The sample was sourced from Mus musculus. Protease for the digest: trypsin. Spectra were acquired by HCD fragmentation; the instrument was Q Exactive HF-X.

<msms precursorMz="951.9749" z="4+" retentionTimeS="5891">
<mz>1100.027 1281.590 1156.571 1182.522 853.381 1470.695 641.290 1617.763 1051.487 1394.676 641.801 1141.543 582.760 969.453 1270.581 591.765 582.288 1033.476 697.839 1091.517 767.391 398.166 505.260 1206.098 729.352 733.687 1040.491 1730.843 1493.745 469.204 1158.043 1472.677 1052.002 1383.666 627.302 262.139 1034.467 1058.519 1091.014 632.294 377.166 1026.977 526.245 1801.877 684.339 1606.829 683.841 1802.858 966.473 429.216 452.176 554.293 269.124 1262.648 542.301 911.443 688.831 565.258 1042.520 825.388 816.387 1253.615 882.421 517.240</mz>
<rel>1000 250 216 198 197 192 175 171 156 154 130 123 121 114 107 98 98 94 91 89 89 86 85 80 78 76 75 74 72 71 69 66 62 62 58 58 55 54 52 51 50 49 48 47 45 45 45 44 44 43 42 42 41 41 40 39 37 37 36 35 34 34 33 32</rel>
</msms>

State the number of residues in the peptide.
Peptide length = 35 residues.

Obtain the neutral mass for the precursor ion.
3803.870 Da, obtained as 4 × (m/z − 1.00728).

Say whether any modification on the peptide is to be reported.
None.

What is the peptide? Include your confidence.
* KYSGSSGWPTMVLVLPGNEALFSLETASDYVKDDK - 99%

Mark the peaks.
* 262.14 = y2
* 377.17 = y3
* 505.26 = y4
* 767.39 = y6
* 882.42 = y7
* 969.45 = y8
* 1040.49 = y9
* 1141.54 = y10
* 1270.58 = y11
* 1383.67 = y12
* 1470.70 = y13
* 1617.76 = y14
* 1730.84 = y15
* 1801.88 = y16
* 1100.03 = y20++
* 733.69 = y20+++
* 1156.57 = y21++
* 1206.10 = y22++
* 1262.65 = y23++
* 853.38 = b8
* 1051.49 = b10
* 526.25 = b10++
* 1182.52 = b11
* 591.77 = b11++
* 1281.59 = b12
* 1394.68 = b13
* 697.84 = b13++
* 1493.75 = b14
* 1606.83 = b15
* 1091.01 = y20-H2O++
* 1091.52 = y20-NH3++
* 1033.48 = b10-H2O
* 1034.47 = b10-NH3
* 517.24 = b10-H2O++
* 582.76 = b11-H2O++
* 632.29 = b12-H2O++
* 688.83 = b13-H2O++
* 825.39 = a8
* 269.12 = internal-PGN
* 398.17 = internal-PGNE
* 429.22 = internal-PTMV
* 469.20 = internal-PGNEA
* 542.30 = internal-PTMVL
* 582.29 = internal-PGNEAL

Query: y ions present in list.
y2, y3, y4, y6, y7, y8, y9, y10, y11, y12, y13, y14, y15, y16, y20, y21, y22 and y23.